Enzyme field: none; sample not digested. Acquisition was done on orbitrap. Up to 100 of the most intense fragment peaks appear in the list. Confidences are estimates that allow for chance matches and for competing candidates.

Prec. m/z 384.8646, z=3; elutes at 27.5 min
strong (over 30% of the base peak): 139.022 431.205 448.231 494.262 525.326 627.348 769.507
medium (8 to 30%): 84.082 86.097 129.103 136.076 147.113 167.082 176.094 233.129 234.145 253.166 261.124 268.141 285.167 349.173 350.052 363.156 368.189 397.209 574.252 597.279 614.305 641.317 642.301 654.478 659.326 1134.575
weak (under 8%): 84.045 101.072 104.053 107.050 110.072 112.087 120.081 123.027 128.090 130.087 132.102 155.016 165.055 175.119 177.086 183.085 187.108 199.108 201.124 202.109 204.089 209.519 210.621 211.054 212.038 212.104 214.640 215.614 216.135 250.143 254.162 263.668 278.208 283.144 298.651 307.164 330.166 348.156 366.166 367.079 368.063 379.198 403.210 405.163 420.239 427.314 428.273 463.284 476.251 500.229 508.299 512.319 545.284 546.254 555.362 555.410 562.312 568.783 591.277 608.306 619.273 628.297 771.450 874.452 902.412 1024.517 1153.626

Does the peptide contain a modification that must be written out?
No, none.

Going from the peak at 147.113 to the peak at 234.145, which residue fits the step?
With a residue mass of 87.032, serine (S) matches the gap of 87.032.

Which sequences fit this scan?
1. QRYPNPYSK, secure, 99%

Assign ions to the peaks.
494.262 -> y4; 448.231 -> b3; 431.205 -> b3-NH3; 234.145 -> y2; 642.301 -> b5-NH3; 136.076 -> Imm-Y; 129.103 -> y1-H2O; 268.141 -> b2-NH3; 397.209 -> y3; 84.082 -> Imm-K-NH3; 641.317 -> b5-H2O; 659.326 -> b5; 285.167 -> b2; 147.113 -> y1; 348.156 -> int PYS; 420.239 -> a3; 216.135 -> y2-H2O; 101.072 -> a1; 130.087 -> y1-NH3; 545.284 -> b4; 84.045 -> Imm-Q-NH3; 608.306 -> y5; 591.277 -> y5-NH3; 112.087 -> Imm-R-NH3; 215.614 -> b3-H2O^2; 330.166 -> b5^2; 1024.517 -> y8; 199.108 -> y3^2; 476.251 -> y4-H2O; 379.198 -> y3-H2O; 902.412 -> b7-NH3

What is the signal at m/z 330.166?
The identity of the m/z 330.166 peak is b5^2: the first 5 residues (QRYPN), charge 2+.

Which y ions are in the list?
y1, y2, y3, y4, y5 and y8.